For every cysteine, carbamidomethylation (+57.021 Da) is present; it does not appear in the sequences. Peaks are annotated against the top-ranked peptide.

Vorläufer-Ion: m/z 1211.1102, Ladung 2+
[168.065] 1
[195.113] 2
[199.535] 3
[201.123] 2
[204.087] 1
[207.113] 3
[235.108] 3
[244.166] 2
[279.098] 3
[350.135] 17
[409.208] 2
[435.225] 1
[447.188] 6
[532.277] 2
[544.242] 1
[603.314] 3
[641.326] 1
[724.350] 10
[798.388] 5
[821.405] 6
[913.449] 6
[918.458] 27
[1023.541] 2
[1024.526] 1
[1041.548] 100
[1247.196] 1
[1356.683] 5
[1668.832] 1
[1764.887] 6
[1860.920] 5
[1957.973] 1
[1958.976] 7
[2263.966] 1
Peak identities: y2 (244.17); y6 (641.33); y9 (1041.55); y12 (1356.68); y16 (1764.89); y18 (1958.98); b2 (235.11); b3 (350.14); y9-H2O (1023.54); y9-NH3 (1024.53); b17-NH3 (1860.92); a2 (207.11); internal PP (195.11); internal IS (201.12); internal YD (279.10); internal PPVD (409.21); internal PPPPVD (603.31)
Hits:
  AYDIPPPPVDISDPRFPGNEPK - fairly confident
Mods: none; Precursor mass error: +1.9 ppm; Intensity explained: 69%; Species: Schistosoma mansoni; Order taken from the database: A1-Y2, P7-D10, I11-D13, P14-F16, P17-E20, P21-K22

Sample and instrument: Sample: Schistosoma mansoni. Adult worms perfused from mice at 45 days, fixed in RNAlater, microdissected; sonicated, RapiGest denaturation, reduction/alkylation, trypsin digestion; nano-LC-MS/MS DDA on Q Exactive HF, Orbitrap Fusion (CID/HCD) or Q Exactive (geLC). Sample details: material: esophageal fragment; time: adult, 45 days after mouse infection. Digestion: trypsin.